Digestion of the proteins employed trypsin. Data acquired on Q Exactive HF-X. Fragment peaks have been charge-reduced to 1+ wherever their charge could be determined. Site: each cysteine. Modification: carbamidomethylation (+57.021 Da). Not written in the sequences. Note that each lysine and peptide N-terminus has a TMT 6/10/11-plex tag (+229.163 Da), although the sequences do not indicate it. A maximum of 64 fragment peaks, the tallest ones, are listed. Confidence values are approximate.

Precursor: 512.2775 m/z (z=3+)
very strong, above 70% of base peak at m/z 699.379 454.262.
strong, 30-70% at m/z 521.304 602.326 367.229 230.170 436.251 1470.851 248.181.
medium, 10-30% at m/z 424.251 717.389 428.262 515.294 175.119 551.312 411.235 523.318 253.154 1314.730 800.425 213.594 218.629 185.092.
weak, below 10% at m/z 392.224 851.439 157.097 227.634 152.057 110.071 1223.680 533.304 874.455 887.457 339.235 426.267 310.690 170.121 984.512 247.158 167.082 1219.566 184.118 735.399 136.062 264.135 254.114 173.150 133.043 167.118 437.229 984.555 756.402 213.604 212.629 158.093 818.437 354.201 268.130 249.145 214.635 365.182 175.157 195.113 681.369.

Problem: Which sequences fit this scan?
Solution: HSPPSTPSSPGVR
Assignment confidence: confident
Next best: -

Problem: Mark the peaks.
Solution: immonium H 110.071; internal GV 157.097; y1-17 158.093; internal SP-18 167.082; internal PP-28 167.118; y1 175.119; b1(2+) 184.118; internal SP 185.092; internal PP 195.113; y4(2+) 214.635; b2-18(2+) 218.629; b2(2+) 227.634; tag ion 230.170; y5-18(2+) 249.145; a1 339.235; b1 367.229; y4-17 411.235; a2 426.267; y4 428.262; b2-18 436.251; b2 454.262; y5 515.294; a3 523.318; b3-18 533.304; b3 551.312; y6 602.326; y7-18 681.369; y7 699.379; b5-18 717.389; b5 735.399; y8 800.425; b6-18 818.437; y9 887.457; y10 984.512